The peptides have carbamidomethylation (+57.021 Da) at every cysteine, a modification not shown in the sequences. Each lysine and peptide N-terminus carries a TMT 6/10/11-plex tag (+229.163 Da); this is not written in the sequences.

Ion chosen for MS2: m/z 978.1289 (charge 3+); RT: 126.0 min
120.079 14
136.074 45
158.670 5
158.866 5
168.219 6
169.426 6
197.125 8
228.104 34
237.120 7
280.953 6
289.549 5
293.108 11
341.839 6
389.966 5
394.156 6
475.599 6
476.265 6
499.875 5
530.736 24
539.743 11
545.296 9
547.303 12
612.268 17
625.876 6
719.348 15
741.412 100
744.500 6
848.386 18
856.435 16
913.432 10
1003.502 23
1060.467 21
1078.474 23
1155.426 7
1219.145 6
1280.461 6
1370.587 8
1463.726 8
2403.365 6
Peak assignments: 545.296: y4 | 741.412: y6 +PV | 856.435: y7 +D | 1003.502: y8 +F | 1463.726: y12 | 476.265: b2 +M[Oxidation]V | 547.303: b3 +A | 719.348: b5 +GD | 848.386: b6 +E | 1078.474: b8 +ET | 1370.587: b10 +YE | 913.432: b7-64 | 1060.467: b8-18 | 197.125: internal PV | 293.108: internal YE | 394.156: internal ETY | 120.079: imm F | 136.074: imm Y
First choice: M[Oxidation]VAGDEETYEVFAELFDPVIQER
Chance of being right: 0.90
Runners-up: none found
Elemental formula: C128[13C]4H199N28[15N]O44S; Theoretical neutral mass: 2931.4051 Da; Precursor mass error: -13.7 ppm; Cleavages seen: 11 of 22; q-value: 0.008; Source protein: Creatine kinase U-type, mitochondrial (Ckmt1, P30275); Location: 108-130; Species: Mus musculus; Observed mass: 2931.365 Da; Termini: one end was not made by the enzyme

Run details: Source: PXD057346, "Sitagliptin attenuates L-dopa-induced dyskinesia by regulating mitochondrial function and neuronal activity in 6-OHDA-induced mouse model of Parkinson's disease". The sample was obtained from Mus musculus. Experimental condition: run type: fraction series; material: striatum; mixed conditions: vehicle + L-dopa and sitagliptin + L-dopa; fraction: fraction 11. Proteolysis was carried out with trypsin. Mass spectrometer: Orbitrap Exploris 240. Fragmentation method: HCD.